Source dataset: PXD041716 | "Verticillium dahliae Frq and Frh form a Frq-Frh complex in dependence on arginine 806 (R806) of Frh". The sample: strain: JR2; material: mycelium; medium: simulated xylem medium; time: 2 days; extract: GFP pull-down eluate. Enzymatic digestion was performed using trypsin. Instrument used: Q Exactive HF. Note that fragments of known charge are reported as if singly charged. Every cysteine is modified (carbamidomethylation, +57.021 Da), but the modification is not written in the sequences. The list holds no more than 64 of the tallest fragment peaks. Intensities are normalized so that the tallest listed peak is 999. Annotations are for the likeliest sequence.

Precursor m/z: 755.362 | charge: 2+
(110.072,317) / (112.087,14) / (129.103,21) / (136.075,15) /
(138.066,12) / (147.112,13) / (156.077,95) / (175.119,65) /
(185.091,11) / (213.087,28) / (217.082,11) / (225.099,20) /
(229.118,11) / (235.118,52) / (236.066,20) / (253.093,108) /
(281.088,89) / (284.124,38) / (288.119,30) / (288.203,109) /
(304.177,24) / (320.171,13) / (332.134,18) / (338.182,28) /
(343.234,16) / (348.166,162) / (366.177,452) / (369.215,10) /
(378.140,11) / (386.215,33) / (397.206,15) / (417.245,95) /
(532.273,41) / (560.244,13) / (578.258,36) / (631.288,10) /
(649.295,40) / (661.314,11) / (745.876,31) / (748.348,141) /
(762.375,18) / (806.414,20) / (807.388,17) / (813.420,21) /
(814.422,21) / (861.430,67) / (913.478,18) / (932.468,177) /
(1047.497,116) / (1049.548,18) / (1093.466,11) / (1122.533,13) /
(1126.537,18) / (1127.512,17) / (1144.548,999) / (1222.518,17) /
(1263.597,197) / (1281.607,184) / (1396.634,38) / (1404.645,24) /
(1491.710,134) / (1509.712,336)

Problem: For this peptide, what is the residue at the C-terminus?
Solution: R (arginine).

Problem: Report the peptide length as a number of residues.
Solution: 13 amino acid residues.

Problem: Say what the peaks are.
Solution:
110.072 imm H
112.087 imm R-17
175.119 y1
185.091 int(PD-28)
213.087 int(PD)
217.082 int(SE)
225.099 int(DH-28)
229.118 b2
235.118 int(HP)
253.093 int(DH)
284.124 int(PDA)
288.203 y2
338.182 a3
348.166 b3-18
366.177 b3
397.206 int(PDAI)
417.245 y3
532.273 y4
560.244 b5-18
578.258 b5
631.288 b6-18
649.295 b6
661.314 y5
748.348 y6
762.375 b7
861.430 y7
932.468 y8
1047.497 y9
1126.537 y10-18
1127.512 y10-17
1144.548 y10
1222.518 b11
1263.597 y11-18
1281.607 y11
1396.634 y12
1509.712 parent

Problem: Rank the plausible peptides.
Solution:
  IDHPDAISEDELR | 99%

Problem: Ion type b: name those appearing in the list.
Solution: b2, b3, b5, b6, b7 and b11.

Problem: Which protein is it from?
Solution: Small COPII coat GTPase SAR1 (BJF96_g3342, A0A2J8C9B0), residues 131 to 143.